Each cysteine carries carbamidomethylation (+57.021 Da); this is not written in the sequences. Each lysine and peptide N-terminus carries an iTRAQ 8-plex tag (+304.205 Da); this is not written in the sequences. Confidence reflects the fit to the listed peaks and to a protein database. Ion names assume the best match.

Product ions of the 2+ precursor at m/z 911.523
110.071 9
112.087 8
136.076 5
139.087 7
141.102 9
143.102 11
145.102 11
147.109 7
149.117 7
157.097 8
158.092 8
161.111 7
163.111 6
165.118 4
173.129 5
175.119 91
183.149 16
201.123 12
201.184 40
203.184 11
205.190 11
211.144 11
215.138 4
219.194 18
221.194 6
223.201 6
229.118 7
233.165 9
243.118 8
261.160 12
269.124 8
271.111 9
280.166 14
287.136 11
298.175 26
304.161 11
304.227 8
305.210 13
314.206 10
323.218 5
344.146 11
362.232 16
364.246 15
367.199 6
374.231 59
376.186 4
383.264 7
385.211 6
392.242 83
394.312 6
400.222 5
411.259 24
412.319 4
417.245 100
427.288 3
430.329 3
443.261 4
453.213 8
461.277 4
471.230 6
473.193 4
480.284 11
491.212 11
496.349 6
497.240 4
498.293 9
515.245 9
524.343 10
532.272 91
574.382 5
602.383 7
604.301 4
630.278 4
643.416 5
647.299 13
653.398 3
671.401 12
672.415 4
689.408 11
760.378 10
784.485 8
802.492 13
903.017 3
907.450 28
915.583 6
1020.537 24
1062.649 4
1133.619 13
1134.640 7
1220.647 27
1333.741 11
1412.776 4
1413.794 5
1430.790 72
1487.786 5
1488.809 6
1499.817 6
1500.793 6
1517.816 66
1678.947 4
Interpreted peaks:
  175.12 y1
  304.16 y2
  417.25 y3
  532.27 y4
  647.30 y5
  760.38 y6
  907.45 y7
  1020.54 y8
  1133.62 y9
  1220.65 y10
  1333.74 y11
  1430.79 y12
  392.24 b1
  602.38 b3
  689.41 b4
  802.49 b5
  915.58 b6
  1062.65 b7
  158.09 y1-NH3
  287.14 y2-NH3
  400.22 y3-NH3
  515.25 y4-NH3
  630.28 y5-NH3
  1412.78 y12-H2O
  671.40 b4-H2O
  784.49 b5-H2O
  364.25 a1
  574.38 a3
  173.13 internal-LS-CO
  183.15 internal-PL-CO
  201.12 internal-LS
  211.14 internal-PL
  229.12 internal-ID
  233.17 internal-IF-CO
  261.16 internal-IF
  280.17 internal-PLS-H2O
  298.18 internal-PLS
  314.21 internal-LSL
  344.15 internal-IDD
  376.19 internal-FID
  411.26 internal-PLSL
  427.29 internal-LSLI
  461.28 internal-SLIF
  491.21 internal-FIDD
  524.34 internal-PLSLI
  112.09 imm R-NH3
  305.21 cleaved tag
Assignment: SPLSLIFIDDLER
Confidence: 99%
Modifications: only the fixed ones; Chemical formula: C76[13C]7H136N19[15N]O25; Monoisotopic mass: 1821.0191 Da; Share of listed intensity explained: 64%; From protein: Vesicle-fusing ATPase (PHATRDRAFT_12620, B7G0L9); Protein positions: 389-401; Species: Phaeodactylum tricornutum; Precursor neutral mass: 1821.031 Da

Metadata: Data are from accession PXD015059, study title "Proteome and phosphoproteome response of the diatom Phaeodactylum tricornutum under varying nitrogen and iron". The analysed material came from Phaeodactylum tricornutum. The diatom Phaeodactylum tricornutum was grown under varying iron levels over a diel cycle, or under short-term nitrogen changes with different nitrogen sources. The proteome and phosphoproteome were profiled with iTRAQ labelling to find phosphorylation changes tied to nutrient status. Recorded for this sample: material: cells. Enzyme used for proteolysis: trypsin. Mass spectrometer used: LTQ Orbitrap Velos.